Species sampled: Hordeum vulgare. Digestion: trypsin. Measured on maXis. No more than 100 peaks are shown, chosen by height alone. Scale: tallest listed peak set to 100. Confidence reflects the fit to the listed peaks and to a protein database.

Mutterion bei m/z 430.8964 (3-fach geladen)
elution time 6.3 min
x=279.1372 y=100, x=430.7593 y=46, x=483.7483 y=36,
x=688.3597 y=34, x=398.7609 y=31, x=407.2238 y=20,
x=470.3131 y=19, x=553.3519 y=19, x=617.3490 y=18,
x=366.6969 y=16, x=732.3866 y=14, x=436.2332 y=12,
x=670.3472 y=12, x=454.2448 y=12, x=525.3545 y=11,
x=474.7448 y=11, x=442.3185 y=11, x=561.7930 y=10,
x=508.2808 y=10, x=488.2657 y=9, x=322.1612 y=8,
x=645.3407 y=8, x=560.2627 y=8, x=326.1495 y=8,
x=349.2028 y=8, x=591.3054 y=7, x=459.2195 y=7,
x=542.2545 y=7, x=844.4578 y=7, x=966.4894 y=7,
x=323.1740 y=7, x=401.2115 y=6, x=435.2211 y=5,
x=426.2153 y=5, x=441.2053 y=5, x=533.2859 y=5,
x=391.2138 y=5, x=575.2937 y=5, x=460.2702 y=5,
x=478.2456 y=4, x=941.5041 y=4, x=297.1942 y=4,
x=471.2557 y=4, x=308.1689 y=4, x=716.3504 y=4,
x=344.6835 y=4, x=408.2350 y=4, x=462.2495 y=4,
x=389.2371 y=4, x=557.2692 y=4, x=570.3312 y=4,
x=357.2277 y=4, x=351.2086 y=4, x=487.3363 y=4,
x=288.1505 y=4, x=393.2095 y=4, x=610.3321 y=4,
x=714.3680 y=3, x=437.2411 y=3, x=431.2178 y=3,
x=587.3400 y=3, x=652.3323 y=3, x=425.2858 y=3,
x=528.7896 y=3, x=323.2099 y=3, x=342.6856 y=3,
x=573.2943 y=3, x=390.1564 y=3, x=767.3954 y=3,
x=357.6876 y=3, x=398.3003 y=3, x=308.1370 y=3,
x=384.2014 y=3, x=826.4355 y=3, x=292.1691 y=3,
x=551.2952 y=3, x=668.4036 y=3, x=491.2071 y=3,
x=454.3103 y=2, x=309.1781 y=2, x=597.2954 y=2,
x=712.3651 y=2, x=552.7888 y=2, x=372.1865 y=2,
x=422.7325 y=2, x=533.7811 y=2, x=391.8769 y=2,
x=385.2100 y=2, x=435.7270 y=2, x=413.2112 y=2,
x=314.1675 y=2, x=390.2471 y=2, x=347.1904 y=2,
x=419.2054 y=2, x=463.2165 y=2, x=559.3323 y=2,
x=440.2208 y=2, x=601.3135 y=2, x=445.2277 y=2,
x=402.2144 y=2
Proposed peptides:
* APGVPHSHTKPY: 99%
Modified residues: none | Elemental formula: C59H87N17O16 | Theoretical neutral mass: 1289.6517 Da | Precursor mass error: +12.1 ppm | Matched intensity: 40% | Cleavages seen: 7 of 11 | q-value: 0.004 | Neutral mass: 1289.667 Da | Residues whose order the peaks leave open: A1-P2, H6-S7, T9-K10, P11-Y12
Assignments:
279.1372: y2
308.1370: internal SHT-H2O
314.1675: y5-H2O 2+
323.1740: y5 2+
326.1495: internal SHT
351.2086: internal PGVP
357.6876: y6-H2O 2+
391.2138: internal GVPH
426.2153: y7-H2O 2+
435.2211: y7 2+
435.7270: y7 2+ iso1
454.2448: internal SHTK
474.7448: y8-H2O 2+
483.7483: y8 2+
488.2657: internal PGVPH
508.2808: y4
533.2859: y9 2+
552.7888: y10-H2O 2+
560.2627: internal PHSHT
561.7930: y10 2+
601.3135: y11-H2O 2+
645.3407: y5
688.3597: internal PHSHTK
714.3680: y6-H2O
966.4894: y8